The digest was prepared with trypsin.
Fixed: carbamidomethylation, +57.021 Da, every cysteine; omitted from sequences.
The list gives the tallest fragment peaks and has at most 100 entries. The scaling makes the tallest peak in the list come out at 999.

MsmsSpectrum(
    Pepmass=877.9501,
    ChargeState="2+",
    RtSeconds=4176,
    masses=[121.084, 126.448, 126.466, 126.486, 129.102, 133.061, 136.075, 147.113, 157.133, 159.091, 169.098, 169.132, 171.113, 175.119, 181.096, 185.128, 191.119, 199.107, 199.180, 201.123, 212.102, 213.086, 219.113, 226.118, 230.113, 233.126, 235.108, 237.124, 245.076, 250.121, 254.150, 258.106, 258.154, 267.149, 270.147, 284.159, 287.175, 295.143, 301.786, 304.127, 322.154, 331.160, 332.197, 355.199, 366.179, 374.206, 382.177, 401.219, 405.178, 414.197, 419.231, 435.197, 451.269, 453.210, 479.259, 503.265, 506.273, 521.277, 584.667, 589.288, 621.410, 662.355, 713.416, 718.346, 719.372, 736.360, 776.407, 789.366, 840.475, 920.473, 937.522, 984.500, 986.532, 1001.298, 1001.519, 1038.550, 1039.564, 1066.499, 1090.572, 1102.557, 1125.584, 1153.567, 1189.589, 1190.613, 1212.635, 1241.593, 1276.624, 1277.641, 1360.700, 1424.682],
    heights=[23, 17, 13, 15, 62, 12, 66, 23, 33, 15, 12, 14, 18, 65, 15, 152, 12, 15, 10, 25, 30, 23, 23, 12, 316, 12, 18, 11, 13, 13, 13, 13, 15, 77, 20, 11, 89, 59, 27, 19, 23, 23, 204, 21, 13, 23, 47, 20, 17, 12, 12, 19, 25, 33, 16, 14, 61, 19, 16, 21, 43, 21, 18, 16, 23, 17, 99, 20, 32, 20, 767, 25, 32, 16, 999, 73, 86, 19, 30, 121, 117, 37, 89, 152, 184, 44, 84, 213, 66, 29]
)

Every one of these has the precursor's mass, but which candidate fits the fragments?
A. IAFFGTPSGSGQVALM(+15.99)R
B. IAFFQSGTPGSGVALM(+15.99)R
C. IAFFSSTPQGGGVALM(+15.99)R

Answer: C

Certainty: 0.99
Matched peaks:
157.133  a(2)
175.119  y(1)
185.128  b(2)
258.154  y(2)-CH4SO
322.154  y(2)
332.197  b(3)
366.179  int(AFF)
382.177  int(FFS)
414.197  int(STPQ)
451.269  a(4)
453.210  int(AFFS)
479.259  b(4)
506.273  y(4)
662.355  y(6)
736.360  b(7)-H2O
776.407  y(8)
937.522  y(10)-CH4SO
984.500  y(10)-NH3
1001.519  y(10)
1102.557  y(11)
1189.589  y(12)
1212.635  y(13)-CH4SO
1276.624  y(13)